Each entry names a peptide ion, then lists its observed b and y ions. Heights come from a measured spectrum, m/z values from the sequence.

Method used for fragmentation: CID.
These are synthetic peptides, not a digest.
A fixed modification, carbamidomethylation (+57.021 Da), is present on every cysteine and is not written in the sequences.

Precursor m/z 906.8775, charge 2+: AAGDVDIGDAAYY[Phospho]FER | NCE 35
304.162 ... 10 y2+
315.130 ... 20 b4+
414.198 ... 40 b5+
451.230 ... 60 y3+
529.225 ... 80 b6+
557.716 ... 20 y8++
586.226 ... 420 y9++
642.309 ... 230 b7+
694.260 ... 170 y4+
699.331 ... 90 b8+
700.282 ... 20 y11++
749.816 ... 40 y12++
807.330 ... 30 y13++
814.358 ... 110 b9+
835.840 ... 90 y14++
857.323 ... 330 y5+
871.359 ... 50 y15++
885.395 ... 150 b10+
928.360 ... 230 y6+
956.432 ... 90 b11+
999.397 ... 210 y7+
1114.424 ... 190 y8+
1119.495 ... 90 b12+
1171.446 ... 999 y9+
1284.530 ... 230 y10+
1362.525 ... 60 b13+
1399.557 ... 300 y11+
1498.625 ... 50 y12+
1509.593 ... 10 b14+
1638.636 ... 50 b15+

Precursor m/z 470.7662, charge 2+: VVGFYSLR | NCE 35
199.144 ... 270 b2+
256.166 ... 30 b3+
371.698 ... 10 y6++
375.235 ... 130 y3+
403.234 ... 70 b4+
421.232 ... 30 y7++
538.298 ... 210 y4+
566.297 ... 20 b5+
685.367 ... 40 y5+
742.388 ... 999 y6+
841.457 ... 30 y7+

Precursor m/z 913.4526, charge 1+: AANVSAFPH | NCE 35
356.193 ... 40 b4+
400.198 ... 175 y3+
443.225 ... 13 b5+
471.235 ... 67 y4+
514.262 ... 81 b6+
558.267 ... 135 y5+
657.336 ... 95 y6+
661.330 ... 999 b7+
758.383 ... 67 b8+
771.378 ... 108 y7+
842.416 ... 54 y8+

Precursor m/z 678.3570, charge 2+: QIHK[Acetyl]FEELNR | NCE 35
242.150 ... 10 b2+
289.162 ... 50 y2+
379.209 ... 110 b3+
402.246 ... 120 y3+
404.203 ... 10 y6++
489.256 ... 20 y7++
531.289 ... 230 y4+
534.280 ... 10 b8++
549.314 ... 90 b4+
557.786 ... 859 y8++
591.301 ... 20 b9++
614.328 ... 80 y9++
660.331 ... 999 y5+
696.383 ... 30 b5+
807.400 ... 500 y6+
825.425 ... 60 b6+
954.468 ... 50 b7+
977.505 ... 280 y7+
1067.552 ... 50 b8+
1114.564 ... 250 y8+
1181.595 ... 30 b9+

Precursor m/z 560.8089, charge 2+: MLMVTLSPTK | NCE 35
245.132 ... 290 b2+
345.213 ... 220 y3+
376.172 ... 240 b3+
432.245 ... 649 y4+
438.747 ... 90 y8++
475.241 ... 280 b4+
495.289 ... 30 y9++
545.329 ... 260 y5+
576.288 ... 70 b5+
646.377 ... 569 y6+
689.372 ... 380 b6+
745.445 ... 430 y7+
776.404 ... 190 b7+
876.486 ... 999 y8+
974.505 ... 30 b9+
989.570 ... 90 y9+

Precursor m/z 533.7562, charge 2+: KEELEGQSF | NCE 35
166.086 ... 260 y1+
253.118 ... 639 y2+
258.145 ... 30 b2+
315.161 ... 10 b5++
381.177 ... 30 y3+
387.187 ... 150 b3+
407.701 ... 30 b7++
438.198 ... 390 y4+
451.217 ... 270 b8++
500.271 ... 370 b4+
567.241 ... 250 y5+
629.314 ... 999 b5+
680.325 ... 140 y6+
686.336 ... 80 b6+
809.368 ... 50 y7+
814.394 ... 969 b7+
901.426 ... 609 b8+

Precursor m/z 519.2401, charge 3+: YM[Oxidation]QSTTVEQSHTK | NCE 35
248.160 ... 143 y2+
300.659 ... 48 y5++
311.106 ... 365 b2+
365.180 ... 95 y6++
385.219 ... 63 y3+
414.714 ... 254 y7++
439.165 ... 95 b3+
465.238 ... 238 y8++
472.251 ... 270 y4+
526.197 ... 32 b4+
559.278 ... 412 y10++
600.310 ... 428 y5+
623.307 ... 999 y11++
627.244 ... 48 b5+
654.780 ... 127 b11++
696.825 ... 777 y12++
705.304 ... 127 b12++
728.292 ... 222 b6+
729.353 ... 936 y6+
827.360 ... 95 b7+
828.421 ... 222 y7+
929.469 ... 48 y8+
956.403 ... 16 b8+
1030.516 ... 32 y9+

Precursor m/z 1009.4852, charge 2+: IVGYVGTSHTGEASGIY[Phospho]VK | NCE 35
433.245 ... 120 b4+
457.740 ... 20 b9++
489.211 ... 450 y3+
502.228 ... 30 y9++
508.264 ... 40 b10++
532.313 ... 130 b5+
536.775 ... 30 b11++
589.334 ... 30 b6+
601.296 ... 40 b12++
602.295 ... 80 y4+
621.282 ... 40 y11++
636.815 ... 40 b13++
659.316 ... 400 y5+
664.798 ... 20 y12++
680.331 ... 20 b14++
690.382 ... 30 b7+
708.841 ... 20 b15++
715.322 ... 70 y13++
743.832 ... 130 y14++
746.348 ... 470 y6+
765.383 ... 50 b16++
777.414 ... 70 b8+
793.367 ... 400 y15++
817.386 ... 519 y7+
874.898 ... 150 y16++
886.898 ... 230 b17++
903.409 ... 999 y17++
914.473 ... 210 b9+
936.432 ... 130 b18++
946.428 ... 130 y8+
952.943 ... 170 y18++
1015.521 ... 40 b10+
1072.542 ... 70 b11+
1104.497 ... 460 y10+
1201.585 ... 380 b12+
1241.556 ... 400 y11+
1272.622 ... 400 b13+
1328.588 ... 400 y12+
1359.654 ... 200 b14+
1416.675 ... 130 b15+
1429.636 ... 180 y13+
1486.657 ... 809 y14+
1529.759 ... 679 b16+
1585.726 ... 160 y15+
1772.789 ... 100 b17+
1805.811 ... 20 y17+
1871.858 ... 50 b18+

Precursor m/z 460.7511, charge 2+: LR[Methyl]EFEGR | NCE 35
175.119 ... 60 y1+
232.140 ... 779 y2+
284.208 ... 60 b2+
361.183 ... 20 y3+
373.695 ... 10 b6++
404.209 ... 60 y6++
413.251 ... 70 b3+
508.251 ... 130 y4+
560.319 ... 80 b4+
637.294 ... 290 y5+
689.362 ... 999 b5+
746.383 ... 150 b6+

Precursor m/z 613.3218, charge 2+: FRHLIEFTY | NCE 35
182.081 ... 70 y1+
283.129 ... 220 y2+
304.177 ... 70 b2+
334.206 ... 10 b5++
398.727 ... 60 b6++
430.197 ... 90 y3+
441.236 ... 30 b3+
472.261 ... 400 b7++
522.785 ... 999 b8++
554.320 ... 170 b4+
559.240 ... 110 y4+
667.404 ... 500 b5+
672.324 ... 40 y5+
796.446 ... 300 b6+
922.467 ... 60 y7+
943.515 ... 300 b7+
1044.562 ... 310 b8+